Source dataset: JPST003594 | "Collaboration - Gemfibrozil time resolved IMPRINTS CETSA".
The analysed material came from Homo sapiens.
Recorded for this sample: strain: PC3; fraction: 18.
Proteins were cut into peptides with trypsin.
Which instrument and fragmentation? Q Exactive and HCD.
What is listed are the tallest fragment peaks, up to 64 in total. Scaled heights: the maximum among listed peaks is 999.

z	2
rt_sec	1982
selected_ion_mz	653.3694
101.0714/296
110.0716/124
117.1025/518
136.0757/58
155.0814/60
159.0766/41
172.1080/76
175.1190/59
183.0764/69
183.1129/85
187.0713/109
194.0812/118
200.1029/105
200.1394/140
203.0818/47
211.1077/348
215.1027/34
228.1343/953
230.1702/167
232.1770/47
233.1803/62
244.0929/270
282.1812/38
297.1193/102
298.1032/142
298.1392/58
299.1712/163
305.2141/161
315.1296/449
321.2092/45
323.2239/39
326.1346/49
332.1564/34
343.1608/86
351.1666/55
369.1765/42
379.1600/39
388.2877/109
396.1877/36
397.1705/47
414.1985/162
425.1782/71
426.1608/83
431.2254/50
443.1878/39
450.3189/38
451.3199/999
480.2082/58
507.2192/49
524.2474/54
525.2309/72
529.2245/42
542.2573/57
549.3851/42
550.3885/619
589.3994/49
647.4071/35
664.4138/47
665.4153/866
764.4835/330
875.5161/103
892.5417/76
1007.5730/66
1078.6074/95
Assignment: VQADQVDVK[+304.2071] 99%
Molecular formula: C50[13C]7H97N13[15N]2O19
Calculated monoisotopic mass: 1304.7261 Da
Order taken from the database: V1-Q2
Assigned peaks: {"y1": 451.32, "y2": 550.39, "y3": 665.42, "y4": 764.48, "y5": 892.54, "y6": 1007.57, "y7": 1078.61, "b2": 228.13, "b3": 299.17, "b4": 414.20, "b5": 542.26, "y3-H2O": 647.41, "y5-NH3": 875.52, "b2-NH3": 211.11, "b4-H2O": 396.19, "b4-NH3": 397.17, "b5-H2O": 524.25, "b5-NH3": 525.23, "a2": 200.14, "int(AD-CO)": 159.08, "int(QA-CO)": 172.11, "int(AD)": 187.07, "int(QA)": 200.10, "int(VD)": 215.10, "int(DQ)": 244.09, "int(QAD)": 315.13, "int(DQV)": 343.16, "int(QADQ)": 443.19, "immonium Q": 101.07, "tag ion": 305.21}